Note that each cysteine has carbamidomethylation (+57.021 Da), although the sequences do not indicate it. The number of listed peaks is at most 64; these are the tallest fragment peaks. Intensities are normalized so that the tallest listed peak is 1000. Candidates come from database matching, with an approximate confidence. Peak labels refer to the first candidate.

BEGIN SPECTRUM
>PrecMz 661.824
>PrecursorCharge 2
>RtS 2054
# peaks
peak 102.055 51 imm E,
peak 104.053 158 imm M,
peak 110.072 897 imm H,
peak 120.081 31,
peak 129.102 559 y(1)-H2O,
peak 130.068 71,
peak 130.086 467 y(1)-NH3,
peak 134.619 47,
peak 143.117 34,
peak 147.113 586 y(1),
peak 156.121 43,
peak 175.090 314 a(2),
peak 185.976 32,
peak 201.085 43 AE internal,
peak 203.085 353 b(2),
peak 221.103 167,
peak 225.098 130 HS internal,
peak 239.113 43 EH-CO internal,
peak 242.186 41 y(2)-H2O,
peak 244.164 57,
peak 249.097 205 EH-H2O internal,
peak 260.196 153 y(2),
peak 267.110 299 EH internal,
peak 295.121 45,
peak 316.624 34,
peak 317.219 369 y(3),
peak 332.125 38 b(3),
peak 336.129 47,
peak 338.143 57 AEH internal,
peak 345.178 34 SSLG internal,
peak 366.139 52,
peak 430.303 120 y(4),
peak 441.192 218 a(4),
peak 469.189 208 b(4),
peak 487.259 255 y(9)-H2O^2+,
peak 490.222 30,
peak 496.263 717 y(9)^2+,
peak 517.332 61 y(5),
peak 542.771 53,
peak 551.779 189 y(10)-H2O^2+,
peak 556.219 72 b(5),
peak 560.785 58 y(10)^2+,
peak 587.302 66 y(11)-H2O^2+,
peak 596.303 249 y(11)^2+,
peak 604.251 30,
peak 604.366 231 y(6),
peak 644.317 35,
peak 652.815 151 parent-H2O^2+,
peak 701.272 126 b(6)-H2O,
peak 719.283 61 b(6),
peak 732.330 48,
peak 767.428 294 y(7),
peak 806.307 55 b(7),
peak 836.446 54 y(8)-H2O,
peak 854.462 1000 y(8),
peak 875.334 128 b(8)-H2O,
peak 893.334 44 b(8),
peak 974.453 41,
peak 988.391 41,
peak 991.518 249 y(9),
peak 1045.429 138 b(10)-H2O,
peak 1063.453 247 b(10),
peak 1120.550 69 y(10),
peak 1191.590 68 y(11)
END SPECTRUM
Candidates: {"MAEHSYSSLGLK": "99%"}
Mods: none | Elemental formula: C57H91N15O19S | Neutral mass: 1321.633 Da | Residues whose order the peaks leave open: none

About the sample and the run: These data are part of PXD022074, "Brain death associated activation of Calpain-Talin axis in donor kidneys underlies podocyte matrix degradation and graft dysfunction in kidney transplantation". The sample was sourced from Homo sapiens. Sample details: run type: fraction series; material: kidney cortex biopsy, pooled; fraction: gel slice 11. Protein cleavage by trypsin. Instrument used: Q Exactive HF.